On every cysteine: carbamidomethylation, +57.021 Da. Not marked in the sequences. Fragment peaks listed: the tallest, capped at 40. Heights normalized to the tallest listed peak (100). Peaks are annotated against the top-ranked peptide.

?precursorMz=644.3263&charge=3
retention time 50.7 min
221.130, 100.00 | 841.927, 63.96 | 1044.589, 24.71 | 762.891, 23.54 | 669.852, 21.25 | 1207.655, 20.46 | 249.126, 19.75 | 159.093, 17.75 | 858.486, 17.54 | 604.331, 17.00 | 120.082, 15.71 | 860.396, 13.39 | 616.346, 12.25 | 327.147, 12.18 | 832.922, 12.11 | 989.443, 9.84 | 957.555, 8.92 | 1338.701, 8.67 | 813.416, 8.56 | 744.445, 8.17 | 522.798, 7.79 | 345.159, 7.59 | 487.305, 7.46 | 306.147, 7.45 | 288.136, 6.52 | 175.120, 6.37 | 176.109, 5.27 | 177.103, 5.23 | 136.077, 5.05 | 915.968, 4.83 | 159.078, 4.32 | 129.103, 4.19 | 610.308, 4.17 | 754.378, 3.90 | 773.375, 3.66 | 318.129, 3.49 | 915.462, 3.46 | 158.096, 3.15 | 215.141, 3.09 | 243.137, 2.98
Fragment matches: 175.120 -> y1 +R; 487.305 -> y4 +QLA; 616.346 -> y5 +E; 744.445 -> y6 +K; 858.486 -> y7 +N; 957.555 -> y8 +V; 1044.589 -> y9 +S; 522.798 -> y9++; 1207.655 -> y10 +Y; 604.331 -> y10++; 1338.701 -> y11 +M; 669.852 -> y11++; 762.891 -> y12++ +W; 813.416 -> y13++ +T; 841.927 -> y14++ +G; 915.462 -> y15++ +F; 249.126 -> b2 +TF; 306.147 -> b3 +G; 158.096 -> y1-NH3; 754.378 -> y12-NH3++; 832.922 -> y14-H2O++; 288.136 -> b3-H2O; 221.130 -> a2; 159.078 -> int(GT); 318.129 -> int(WM); 327.147 -> int(GTW-H2O); 345.159 -> int(GTW); 120.082 -> imm F; 136.077 -> imm Y; 159.093 -> imm W; 915.968 -> y15++ isotope
First choice: TFGTWMYSVNKEQLAR - 99%
Modified residues: none
Molecular formula: C87H131N23O25S
Monoisotopic mass: 1929.9407 Da
Share of listed intensity explained: 90%
Bonds covered: 13 of 15
Species: Homo sapiens
Neutral mass: 1929.957 Da

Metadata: The biological source of the sample is Homo sapiens. Fragmentation: HCD.